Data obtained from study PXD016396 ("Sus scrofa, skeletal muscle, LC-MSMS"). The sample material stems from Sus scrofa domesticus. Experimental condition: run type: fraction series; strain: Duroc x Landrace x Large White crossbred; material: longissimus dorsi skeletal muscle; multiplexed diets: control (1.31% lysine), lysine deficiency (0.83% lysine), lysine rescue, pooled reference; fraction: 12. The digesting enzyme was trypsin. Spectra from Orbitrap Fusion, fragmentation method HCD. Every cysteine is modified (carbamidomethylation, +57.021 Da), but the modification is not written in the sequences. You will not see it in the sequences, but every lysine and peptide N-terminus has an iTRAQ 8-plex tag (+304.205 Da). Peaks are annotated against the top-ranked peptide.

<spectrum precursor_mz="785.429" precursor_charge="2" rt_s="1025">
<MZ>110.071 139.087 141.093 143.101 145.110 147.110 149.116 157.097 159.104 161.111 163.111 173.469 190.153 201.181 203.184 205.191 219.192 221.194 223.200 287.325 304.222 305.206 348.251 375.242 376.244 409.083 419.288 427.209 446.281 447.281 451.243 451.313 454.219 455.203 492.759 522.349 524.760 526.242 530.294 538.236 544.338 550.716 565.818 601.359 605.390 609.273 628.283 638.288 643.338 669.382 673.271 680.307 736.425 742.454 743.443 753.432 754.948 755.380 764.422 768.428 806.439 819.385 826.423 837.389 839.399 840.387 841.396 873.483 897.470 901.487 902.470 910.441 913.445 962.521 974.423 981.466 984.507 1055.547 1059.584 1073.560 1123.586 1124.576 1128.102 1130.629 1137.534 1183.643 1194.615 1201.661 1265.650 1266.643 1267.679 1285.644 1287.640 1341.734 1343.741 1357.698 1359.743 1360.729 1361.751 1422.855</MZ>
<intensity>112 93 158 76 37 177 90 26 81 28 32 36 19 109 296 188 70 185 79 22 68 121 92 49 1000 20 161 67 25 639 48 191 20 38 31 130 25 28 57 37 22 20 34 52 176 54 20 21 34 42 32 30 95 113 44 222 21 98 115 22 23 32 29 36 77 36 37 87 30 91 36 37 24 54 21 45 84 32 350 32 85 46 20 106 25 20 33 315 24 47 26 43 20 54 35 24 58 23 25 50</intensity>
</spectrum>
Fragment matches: 451.31 [y1], 522.35 [y2], 669.38 [y3], 806.44 [y4], 1123.59 [y7], 1194.62 [y8], 376.24 [b1], 447.28 [b2], 544.34 [b3], 601.36 [b4], 764.42 [b5], 901.49 [b6], 451.24 [b6^2], 524.76 [b7^2], 605.39 [y3-CH4SO], 1059.58 [y7-CH4SO], 984.51 [b7-CH4SO], 1055.55 [b8-CH4SO], 348.25 [a1], 419.29 [a2], 736.43 [a5], 873.48 [a6], 753.43 [p-CH4SO^2], 455.20 [int. PGYH], 673.27 [int. PGYHM[+15.9949]A], 110.07 [Imm-H]
Call: AAPGYHM[+15.9949]AK - 99%
Modified residues: oxidation on M7; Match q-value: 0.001; Measured neutral mass: 1568.843 Da